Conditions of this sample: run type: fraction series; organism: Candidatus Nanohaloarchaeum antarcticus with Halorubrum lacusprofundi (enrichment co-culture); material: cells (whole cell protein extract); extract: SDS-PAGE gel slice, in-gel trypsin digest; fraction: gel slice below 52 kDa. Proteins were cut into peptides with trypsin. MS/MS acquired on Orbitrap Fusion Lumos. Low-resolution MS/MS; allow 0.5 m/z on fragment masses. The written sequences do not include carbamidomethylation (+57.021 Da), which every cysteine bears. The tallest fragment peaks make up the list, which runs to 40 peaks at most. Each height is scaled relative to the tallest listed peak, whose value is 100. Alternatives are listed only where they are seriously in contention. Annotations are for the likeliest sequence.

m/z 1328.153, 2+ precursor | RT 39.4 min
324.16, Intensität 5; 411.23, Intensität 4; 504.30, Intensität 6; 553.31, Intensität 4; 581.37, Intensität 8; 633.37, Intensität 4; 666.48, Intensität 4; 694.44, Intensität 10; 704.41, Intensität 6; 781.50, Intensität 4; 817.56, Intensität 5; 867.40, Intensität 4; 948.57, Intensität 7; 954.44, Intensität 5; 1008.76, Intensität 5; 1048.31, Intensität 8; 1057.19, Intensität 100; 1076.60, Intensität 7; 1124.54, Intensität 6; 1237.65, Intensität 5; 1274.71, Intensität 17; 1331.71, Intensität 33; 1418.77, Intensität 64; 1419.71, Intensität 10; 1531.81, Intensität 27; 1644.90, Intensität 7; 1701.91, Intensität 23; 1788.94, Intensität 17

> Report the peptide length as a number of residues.
Residue count: 26.

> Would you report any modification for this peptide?
No.

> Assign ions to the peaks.
411.23  b(4)-H2O
504.30  y(4)
633.37  y(5)
666.48  y(13)^2
704.41  y(6)
817.56  y(7)
867.40  b(8)
948.57  y(8)
954.44  b(9)
1076.60  y(10)
1124.54  b(11)
1237.65  b(12)
1274.71  y(12)
1331.71  y(13)
1418.77  y(14)
1419.71  y(14) isotope
1531.81  y(15)
1644.90  y(16)
1701.91  y(17)
1788.94  y(18)

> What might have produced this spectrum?
ADIEDPPESGLISGPTGAMLAESLER, probability 90%

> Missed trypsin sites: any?
None present.

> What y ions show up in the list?
y4, y5, y6, y7, y8, y10, y12, y13, y14, y15, y16, y17 and y18.

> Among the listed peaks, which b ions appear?
b8, b9, b11 and b12.

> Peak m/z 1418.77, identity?
m/z: 1418.77 | Ion: y(14) | Description: the last 14 residues (SGPTGAMLAESLER), charge 1+